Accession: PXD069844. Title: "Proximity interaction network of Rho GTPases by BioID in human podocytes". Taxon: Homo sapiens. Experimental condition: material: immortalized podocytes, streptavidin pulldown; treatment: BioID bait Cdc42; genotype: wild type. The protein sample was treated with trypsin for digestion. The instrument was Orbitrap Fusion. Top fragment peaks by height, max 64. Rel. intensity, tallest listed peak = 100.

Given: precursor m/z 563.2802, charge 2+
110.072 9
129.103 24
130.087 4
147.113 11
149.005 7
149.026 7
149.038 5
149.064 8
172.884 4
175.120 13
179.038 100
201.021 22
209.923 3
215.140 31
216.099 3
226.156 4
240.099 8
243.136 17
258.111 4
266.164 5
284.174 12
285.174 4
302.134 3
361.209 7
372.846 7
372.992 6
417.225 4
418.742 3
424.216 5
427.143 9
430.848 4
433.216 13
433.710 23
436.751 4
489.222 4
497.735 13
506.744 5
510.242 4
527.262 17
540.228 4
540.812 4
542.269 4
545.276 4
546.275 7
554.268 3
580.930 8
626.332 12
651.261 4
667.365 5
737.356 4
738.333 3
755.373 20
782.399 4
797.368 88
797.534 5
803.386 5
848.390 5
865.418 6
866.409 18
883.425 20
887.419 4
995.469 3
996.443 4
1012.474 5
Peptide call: LEQEVNEHK (prob. 0.99)
Modified residues: none
Formula: C47H76N14O18
Monoisotopic mass: 1124.5462 Da
Intensity explained: 40%
Source protein: Rho-associated protein kinase 1 (ROCK1, Q13464)
Species: Homo sapiens
Observed mass: 1124.546 Da
Residues whose order the peaks leave open: N6-E7
Fragment matches:
110.072 imm(H)
129.103 y1-H2O
130.087 y1-NH3
147.113 y1
215.140 a2
243.136 b2
266.164 y2-H2O
284.174 y2
433.216 y7-H2O++
433.710 y7-NH3++
497.735 y8-H2O++
506.744 y8++
510.242 y4-NH3
527.262 y4
626.332 y5
737.356 y6-H2O
755.373 y6
865.418 y7-H2O
866.409 y7-NH3
883.425 y7
1012.474 y8